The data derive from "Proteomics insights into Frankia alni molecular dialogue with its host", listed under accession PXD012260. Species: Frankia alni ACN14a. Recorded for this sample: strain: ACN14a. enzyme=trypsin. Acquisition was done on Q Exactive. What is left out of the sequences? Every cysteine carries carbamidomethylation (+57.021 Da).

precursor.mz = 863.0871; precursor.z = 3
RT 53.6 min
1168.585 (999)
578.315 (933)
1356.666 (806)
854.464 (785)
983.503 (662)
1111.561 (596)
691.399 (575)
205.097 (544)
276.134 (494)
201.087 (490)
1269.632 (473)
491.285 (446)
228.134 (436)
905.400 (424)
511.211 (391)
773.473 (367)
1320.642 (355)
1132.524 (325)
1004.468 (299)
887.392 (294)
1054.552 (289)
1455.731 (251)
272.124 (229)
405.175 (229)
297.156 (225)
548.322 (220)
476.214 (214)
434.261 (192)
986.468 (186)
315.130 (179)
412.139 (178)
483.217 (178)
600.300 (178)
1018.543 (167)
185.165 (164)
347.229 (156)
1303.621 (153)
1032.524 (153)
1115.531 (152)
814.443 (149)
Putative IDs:
1. GFAEAGSDGIVQVSTGGAEYLSGSTVK | 99%
Modifications: none
Elemental formula: C111H175N29O42
Cleavages seen: 18 of 26
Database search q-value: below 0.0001
Observed mass: 2586.239 Da
Fragment assignments: 201.09 [int. AE]; 205.10 [b(2)]; 228.13 [int. VQ]; 272.12 [int. AEA]; 276.13 [b(3)]; 315.13 [int. GGAE]; 347.23 [y(3)]; 405.18 [b(4)]; 434.26 [y(4)]; 476.21 [b(5)]; 491.29 [y(5)]; 578.32 [y(6)]; 691.40 [y(7)]; 854.46 [y(8)]; 887.39 [b(10)-H2O]; 905.40 [b(10)]; 983.50 [y(9)]; 1004.47 [b(11)]; 1111.56 [y(11)]; 1132.52 [b(12)]; 1168.59 [y(12)]; 1269.63 [y(13)]; 1356.67 [y(14)]; 1455.73 [y(15)]